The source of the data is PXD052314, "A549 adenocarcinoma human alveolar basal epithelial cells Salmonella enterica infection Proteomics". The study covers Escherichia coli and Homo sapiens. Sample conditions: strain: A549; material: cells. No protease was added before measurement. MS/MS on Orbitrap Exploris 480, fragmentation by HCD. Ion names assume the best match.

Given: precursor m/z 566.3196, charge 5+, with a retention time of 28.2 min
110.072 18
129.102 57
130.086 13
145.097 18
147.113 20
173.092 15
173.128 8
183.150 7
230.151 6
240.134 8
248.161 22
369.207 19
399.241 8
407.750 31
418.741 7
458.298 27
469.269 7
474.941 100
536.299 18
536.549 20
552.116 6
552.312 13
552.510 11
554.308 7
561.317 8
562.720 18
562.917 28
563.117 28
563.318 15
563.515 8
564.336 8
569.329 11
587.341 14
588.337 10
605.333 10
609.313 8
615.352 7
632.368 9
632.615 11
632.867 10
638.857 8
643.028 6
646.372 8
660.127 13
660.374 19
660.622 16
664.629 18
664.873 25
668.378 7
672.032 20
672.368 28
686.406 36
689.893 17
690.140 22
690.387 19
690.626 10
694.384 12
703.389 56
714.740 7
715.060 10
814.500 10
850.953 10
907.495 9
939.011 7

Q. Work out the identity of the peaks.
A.
y1: 147.113
y2: 248.161
y4: 458.298
y5: 587.341
y6: 686.406
y7: 814.500
y12(3+): 474.941
y14(2+): 850.953
y15(2+): 907.495
y15(3+): 605.333
y16(3+): 643.028
y23(5+): 552.116
b2: 173.092
b12(2+): 703.389
b16(2+): 939.011
b17(3+): 672.032
y1-H2O: 129.102
y1-NH3: 130.086
y2-H2O: 230.151
y7-NH3(2+): 399.241
b6-H2O: 668.378
b12-H2O(2+): 694.384
a2: 145.097
p-H2O(5+): 562.720
p-NH3(5+): 562.917
H immonium: 110.072
y23(5+) isotope: 552.312
y23(5+) 2nd isotope: 552.510
p-NH3(5+) isotope: 563.117
p-NH3(5+) 2nd isotope: 563.318
p-NH3(5+) 3rd isotope: 563.515
b17(3+) isotope: 672.368

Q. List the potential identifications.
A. {"ATEKKQKSILYDERSVHKVEPITK": "99%"}